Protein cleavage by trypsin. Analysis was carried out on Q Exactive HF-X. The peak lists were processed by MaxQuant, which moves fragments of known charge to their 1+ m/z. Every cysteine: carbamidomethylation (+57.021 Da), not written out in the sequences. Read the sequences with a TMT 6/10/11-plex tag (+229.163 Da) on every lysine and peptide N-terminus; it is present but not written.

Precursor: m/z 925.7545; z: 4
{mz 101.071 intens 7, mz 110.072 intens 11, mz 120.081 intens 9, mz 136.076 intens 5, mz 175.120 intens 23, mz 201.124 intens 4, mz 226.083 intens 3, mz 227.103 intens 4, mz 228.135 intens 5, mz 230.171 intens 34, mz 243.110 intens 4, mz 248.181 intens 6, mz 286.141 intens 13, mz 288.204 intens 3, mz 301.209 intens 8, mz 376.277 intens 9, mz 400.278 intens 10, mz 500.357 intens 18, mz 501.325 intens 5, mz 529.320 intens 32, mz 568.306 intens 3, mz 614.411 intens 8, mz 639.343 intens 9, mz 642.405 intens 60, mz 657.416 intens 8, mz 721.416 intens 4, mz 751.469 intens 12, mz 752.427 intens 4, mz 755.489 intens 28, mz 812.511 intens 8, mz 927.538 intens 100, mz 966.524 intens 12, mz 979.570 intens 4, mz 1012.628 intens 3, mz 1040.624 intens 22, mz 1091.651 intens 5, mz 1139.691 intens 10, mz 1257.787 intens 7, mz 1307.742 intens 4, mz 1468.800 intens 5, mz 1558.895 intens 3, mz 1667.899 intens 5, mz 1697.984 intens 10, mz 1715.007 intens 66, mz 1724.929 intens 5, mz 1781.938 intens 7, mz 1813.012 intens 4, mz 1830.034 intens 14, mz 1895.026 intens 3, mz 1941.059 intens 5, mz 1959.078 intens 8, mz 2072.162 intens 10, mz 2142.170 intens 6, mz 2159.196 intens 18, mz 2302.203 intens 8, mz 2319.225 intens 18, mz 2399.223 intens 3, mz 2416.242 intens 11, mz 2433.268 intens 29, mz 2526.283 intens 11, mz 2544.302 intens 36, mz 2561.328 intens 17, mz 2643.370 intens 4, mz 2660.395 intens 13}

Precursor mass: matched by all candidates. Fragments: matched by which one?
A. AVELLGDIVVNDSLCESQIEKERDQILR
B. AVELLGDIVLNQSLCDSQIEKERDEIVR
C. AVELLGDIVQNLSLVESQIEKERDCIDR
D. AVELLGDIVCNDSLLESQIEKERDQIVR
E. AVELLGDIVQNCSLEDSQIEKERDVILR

Candidate E. The matched b and y ions number 13 for A, 12 for B, 14 for C, 12 for D and 22 for E.

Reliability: near certain
Fragment annotation: 175.120 (y1) | 288.204 (y2) | 500.357 (y4) | 1257.787 (y8) | 1715.007 (y12) | 1830.034 (y13) | 1959.078 (y14) | 2072.162 (y15) | 2159.196 (y16) | 2319.225 (y17) | 2433.268 (y18) | 2561.328 (y19) | 2660.395 (y20) | 301.209 (b1) | 400.278 (b2) | 529.320 (b3) | 642.405 (b4) | 755.489 (b5) | 812.511 (b6) | 927.538 (b7) | 1040.624 (b8) | 1139.691 (b9) | 1697.984 (y12-17) | 1813.012 (y13-17) | 1941.059 (y14-18) | 2142.170 (y16-17) | 2302.203 (y17-17) | 2416.242 (y18-17) | 2544.302 (y19-17) | 2643.370 (y20-17) | 1724.929 (b14-17) | 501.325 (a3) | 614.411 (a4) | 1012.628 (a8) | 201.124 (SL internal) | 228.135 (VQ internal) | 243.110 (QN internal) | 286.141 (LGD internal) | 101.071 (immonium Q) | 230.171 (intact tag)